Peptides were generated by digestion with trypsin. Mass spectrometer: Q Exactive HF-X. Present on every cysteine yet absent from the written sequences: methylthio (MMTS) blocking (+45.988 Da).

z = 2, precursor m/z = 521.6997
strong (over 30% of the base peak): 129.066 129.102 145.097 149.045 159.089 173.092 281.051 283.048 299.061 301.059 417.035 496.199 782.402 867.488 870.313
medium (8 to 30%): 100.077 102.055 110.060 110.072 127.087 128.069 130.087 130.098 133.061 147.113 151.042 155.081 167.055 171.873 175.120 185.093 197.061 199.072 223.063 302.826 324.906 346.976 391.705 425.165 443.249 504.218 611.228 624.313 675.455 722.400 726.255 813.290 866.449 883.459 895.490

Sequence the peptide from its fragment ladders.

Precursor m/z 521.6997, charge 2+, neutral mass 1041.385 Da.

Take water plus a proton (19.018) as the start and read the y series from the C-terminus:
y1 175.120: +156.102 = R
y3 425.165: +250.045 = a gap, perhaps C(+45.99) + T
y4 496.199: +71.034 = A
y5 611.228: +115.029 = D
y6 726.255: +115.027 = D
y7 813.290: +87.035 = S
y8 870.313: +57.023 = G
From the final y ion to the full peptide (MH+): 172.08 = a gap, perhaps A + T

So far the sequence reads [172.08]GSDDA[250.045]R, with masses in place of the unread parts.

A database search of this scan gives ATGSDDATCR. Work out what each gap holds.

172.08 Da is AT, whose residues add up to 172.085.
250.045 Da is TC[+45.9877], whose residues add up to 250.045.
Its calculated mass is 1041.386 Da, and the precursor gives 1041.385.

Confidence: 0.99
Fragment matches: [(145.097, "a2"), (155.081, "b2-H2O"), (173.092, "b2"), (175.120, "y1"), (425.165, "y3"), (496.199, "y4"), (611.228, "y5"), (726.255, "y6"), (813.290, "y7"), (870.313, "y8")]